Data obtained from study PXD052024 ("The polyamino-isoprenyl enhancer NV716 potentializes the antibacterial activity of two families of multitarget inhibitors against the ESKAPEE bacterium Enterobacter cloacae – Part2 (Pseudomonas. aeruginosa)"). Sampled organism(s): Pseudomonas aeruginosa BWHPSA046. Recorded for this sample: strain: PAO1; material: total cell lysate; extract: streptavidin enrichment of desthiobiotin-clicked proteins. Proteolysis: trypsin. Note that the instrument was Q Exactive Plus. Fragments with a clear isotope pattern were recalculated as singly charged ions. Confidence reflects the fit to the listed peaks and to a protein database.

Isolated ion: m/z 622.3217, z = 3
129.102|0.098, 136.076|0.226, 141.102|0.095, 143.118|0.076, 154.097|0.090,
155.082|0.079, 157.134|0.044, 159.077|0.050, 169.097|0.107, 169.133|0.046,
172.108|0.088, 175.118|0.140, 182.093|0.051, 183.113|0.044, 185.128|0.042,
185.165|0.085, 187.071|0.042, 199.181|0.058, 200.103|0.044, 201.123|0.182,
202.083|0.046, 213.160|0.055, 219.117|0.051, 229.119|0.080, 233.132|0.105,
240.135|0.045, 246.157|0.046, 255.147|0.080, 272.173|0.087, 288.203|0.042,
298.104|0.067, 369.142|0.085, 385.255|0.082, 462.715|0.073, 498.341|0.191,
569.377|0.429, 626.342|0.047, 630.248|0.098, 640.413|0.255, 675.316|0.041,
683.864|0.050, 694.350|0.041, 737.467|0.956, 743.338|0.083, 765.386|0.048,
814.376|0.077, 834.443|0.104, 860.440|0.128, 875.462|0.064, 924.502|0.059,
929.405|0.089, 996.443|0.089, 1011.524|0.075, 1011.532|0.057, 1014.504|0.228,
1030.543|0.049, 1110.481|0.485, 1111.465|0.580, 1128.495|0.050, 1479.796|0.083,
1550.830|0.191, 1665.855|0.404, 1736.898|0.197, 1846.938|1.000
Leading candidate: QADALDRGDADPAALLPR, high
PTMs: none
Molecular formula: C78H129N25O28
Theoretical neutral mass: 1863.9439 Da
Backbone bonds with an ion: 13 of 17
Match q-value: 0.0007
Stretches of unproven order: R7-D11
Fragment matches: y(7) = 737.467; b(11)-NH3 = 1111.465; b(11)-H2O = 1110.481; y(5) = 569.377; y(16) = 1665.855; y(6) = 640.413; y(17) = 1736.898; y(15) = 1550.830; y(4) = 498.341; int(LD-CO) = 201.123; y(1) = 175.118; y(17)-NH3 2+ = 860.440; int(PA) = 169.097; int(PA-CO) = 141.102; b(10)-NH3 = 996.443; a(2) = 172.108; y(2) = 272.173; b(4)-NH3 = 369.142; y(14) = 1479.796; y(3) = 385.255; y(2)-NH3 = 255.147; int(LD) = 229.119; b(9)-H2O 2+ = 462.715; b(3)-NH3 = 298.104; b(2)-H2O = 182.093; int(AD-CO) = 159.077; y(13) 2+ = 683.864; b(11) = 1128.495; y(12) 2+ = 626.342; int(PAA) = 240.135; int(AL-CO) = 157.134; b(2) = 200.103; int(AD) = 187.071; int(AL) = 185.128; b(14)-H2O 2+ = 675.316